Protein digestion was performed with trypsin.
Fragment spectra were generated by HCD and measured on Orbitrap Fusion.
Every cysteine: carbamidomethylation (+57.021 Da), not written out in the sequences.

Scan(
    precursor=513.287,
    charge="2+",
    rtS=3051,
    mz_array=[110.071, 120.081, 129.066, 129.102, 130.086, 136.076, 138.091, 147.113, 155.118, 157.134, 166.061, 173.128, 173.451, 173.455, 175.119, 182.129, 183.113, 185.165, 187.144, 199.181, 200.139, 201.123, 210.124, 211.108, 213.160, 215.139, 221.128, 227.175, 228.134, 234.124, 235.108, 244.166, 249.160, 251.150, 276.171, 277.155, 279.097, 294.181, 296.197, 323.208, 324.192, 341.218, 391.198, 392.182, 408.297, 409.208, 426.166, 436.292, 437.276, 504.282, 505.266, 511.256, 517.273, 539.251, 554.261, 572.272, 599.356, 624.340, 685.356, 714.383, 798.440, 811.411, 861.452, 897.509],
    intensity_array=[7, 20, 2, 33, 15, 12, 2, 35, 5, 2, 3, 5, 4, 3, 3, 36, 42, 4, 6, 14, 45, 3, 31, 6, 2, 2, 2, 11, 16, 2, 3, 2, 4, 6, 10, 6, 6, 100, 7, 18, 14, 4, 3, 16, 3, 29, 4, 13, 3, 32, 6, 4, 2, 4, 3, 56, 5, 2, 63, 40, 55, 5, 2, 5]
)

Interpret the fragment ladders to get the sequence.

Taking the precursor at m/z 513.287 with its charge of 2+, we get a neutral mass of 1024.559 Da.

Reading from the C-terminal end, the y series starts at water plus a proton (19.018):
y1 147.113: +128.095 = K
y2 294.181: +147.068 = F
y3 409.208: +115.027 = D
y4 572.272: +163.064 = Y
y5 685.356: +113.084 = L/I
y6 798.440: +113.084 = L/I
y7 897.509: +99.069 = V
End of the y ladder to MH+: 128.06 = Q

b ladder, read from the N-terminal end, beginning with a proton (1.007):
b2 228.134: +227.127 = a gap that fits A + R, or L/I + N, or Q + V (order open)
b3 341.218: +113.084 = L/I

matched_peptide = QVILYDFK; calculated_mass = 1024.559 Da. Telling L from I takes more than these masses.

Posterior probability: 99%
Fragment assignments: imm(F) 120.081 | y1-H2O 129.102 | y1-NH3 130.086 | imm(Y) 136.076 | y1 147.113 | internal-VI-CO 185.165 | internal-IL-CO 199.181 | a2 200.139 | b2-H2O 210.124 | b2-NH3 211.108 | internal-VI 213.160 | internal-IL 227.175 | b2 228.134 | y2-H2O 276.171 | y2-NH3 277.155 | internal-YD 279.097 | y2 294.181 | b3-H2O 323.208 | b3-NH3 324.192 | b3 341.218 | y3-H2O 391.198 | y3-NH3 392.182 | y3 409.208 | internal-YDF 426.166 | b4-H2O 436.292 | b4-NH3 437.276 | precursor-H2O++ 504.282 | internal-ILYD 505.266 | internal-LYDF 539.251 | y4-H2O 554.261 | y4 572.272 | b5-H2O 599.356 | y5 685.356 | b6-H2O 714.383 | y6 798.440 | b7-H2O 861.452 | y7 897.509